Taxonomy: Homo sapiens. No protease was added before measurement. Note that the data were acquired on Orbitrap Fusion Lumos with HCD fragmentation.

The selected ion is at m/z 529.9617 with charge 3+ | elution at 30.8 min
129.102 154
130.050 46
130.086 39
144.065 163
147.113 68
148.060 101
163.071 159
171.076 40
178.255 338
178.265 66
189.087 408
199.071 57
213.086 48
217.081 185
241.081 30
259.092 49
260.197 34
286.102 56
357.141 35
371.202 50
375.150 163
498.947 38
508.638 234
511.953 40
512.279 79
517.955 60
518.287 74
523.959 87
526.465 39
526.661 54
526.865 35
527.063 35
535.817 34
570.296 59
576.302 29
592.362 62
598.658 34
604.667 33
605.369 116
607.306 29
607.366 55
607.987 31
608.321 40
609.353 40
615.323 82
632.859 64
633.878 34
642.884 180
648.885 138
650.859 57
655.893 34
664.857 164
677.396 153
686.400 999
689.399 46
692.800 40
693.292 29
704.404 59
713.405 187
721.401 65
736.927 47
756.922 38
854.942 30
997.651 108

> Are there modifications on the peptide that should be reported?
None.

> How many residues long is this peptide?
Length: 15 residues.

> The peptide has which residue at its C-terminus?
Glycine [G].

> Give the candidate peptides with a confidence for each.
* DTSTIVRKKALPDSG: high, 99%

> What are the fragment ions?
163.07 = y2; 189.09 = a2; 199.07 = b2-18; 213.09 = internal-PD; 217.08 = b2; 286.10 = b3-18; 357.14 = y4-18; 375.15 = y4; 523.96 = p-18^3+; 535.82 = y10^2+; 592.36 = y11^2+; 607.37 = b11^2+; 633.88 = y12-18^2+; 642.88 = y12^2+; 655.89 = b12^2+; 677.40 = y13-18^2+; 686.40 = y13^2+; 704.40 = b13-18^2+; 713.41 = b13^2+; 736.93 = y14^2+; 756.92 = b14^2+

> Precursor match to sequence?
Calculated m/z 529.9615 implies an error of +0.3 ppm.

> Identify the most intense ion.
m/z: 686.400 | Ion: y13^2+ | Description: the last 13 residues (STIVRKKALPDSG), charge 2+

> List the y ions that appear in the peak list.
y2, y4, y10, y11, y12, y13 and y14.

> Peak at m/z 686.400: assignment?
mz=686.400; ion=y13^2+; description=the last 13 residues (STIVRKKALPDSG), charge 2+